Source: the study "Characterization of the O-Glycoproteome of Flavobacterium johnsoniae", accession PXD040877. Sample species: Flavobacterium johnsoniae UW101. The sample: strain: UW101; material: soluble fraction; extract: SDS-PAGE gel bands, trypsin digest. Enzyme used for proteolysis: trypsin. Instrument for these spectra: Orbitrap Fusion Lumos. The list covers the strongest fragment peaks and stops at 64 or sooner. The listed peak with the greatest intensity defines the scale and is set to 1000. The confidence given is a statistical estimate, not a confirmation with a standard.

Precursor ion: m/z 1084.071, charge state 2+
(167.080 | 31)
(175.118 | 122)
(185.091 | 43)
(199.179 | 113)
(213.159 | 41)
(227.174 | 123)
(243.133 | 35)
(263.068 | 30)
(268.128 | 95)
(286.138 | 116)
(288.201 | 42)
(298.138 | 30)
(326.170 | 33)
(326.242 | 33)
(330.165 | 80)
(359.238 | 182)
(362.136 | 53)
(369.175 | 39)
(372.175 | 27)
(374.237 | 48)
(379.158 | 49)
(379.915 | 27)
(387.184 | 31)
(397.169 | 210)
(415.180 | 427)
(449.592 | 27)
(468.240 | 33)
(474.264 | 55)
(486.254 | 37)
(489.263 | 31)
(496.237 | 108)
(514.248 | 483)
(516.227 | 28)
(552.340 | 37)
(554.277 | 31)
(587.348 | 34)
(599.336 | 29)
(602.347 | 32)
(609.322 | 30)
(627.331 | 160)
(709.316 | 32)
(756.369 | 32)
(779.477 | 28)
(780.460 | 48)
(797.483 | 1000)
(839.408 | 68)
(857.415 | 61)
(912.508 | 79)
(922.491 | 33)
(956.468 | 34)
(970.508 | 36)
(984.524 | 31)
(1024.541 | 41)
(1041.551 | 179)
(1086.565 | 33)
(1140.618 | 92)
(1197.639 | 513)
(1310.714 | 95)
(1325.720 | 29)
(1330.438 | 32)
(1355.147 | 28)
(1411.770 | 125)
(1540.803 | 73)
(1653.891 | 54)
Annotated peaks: b2-H2O 167.08, y1 175.12, b2 185.09, int. IL-CO 199.18, int. VL 213.16, int. IL 227.17, int. LE 243.13, b3-H2O 268.13, b3 286.14, int. DPI 326.17, int. TEV 330.17, y3 359.24, a4 387.18, b4-H2O 397.17, b4 415.18, y4 474.26, a5 486.25, b5-H2O 496.24, b5 514.25, int. PILDI 552.34, y5 587.35, a6 599.34, b6-H2O 609.32, b6 627.33, b7 756.37, y7-H2O 779.48, y7-NH3 780.46, y7 797.48, b8-H2O 839.41, b8 857.42, y8 912.51, b9 970.51, y9 1041.55, y10 1140.62, y11 1197.64, y12 1310.71, y13 1411.77, y14 1540.80, y15 1653.89
Shortlist:
- [Acetyl]-AATEVLETLGVEDPILDIAR 0.85
Elemental formula: C95H159N23O34; Matched intensity: 86%; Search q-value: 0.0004; Protein: Citrate synthase (Fjoh_0367, A5FN11); Protein positions: 322-341; Measured neutral mass: 2166.127 Da; Residues whose order the peaks leave open: A1-A2, P14-I15, I18-A19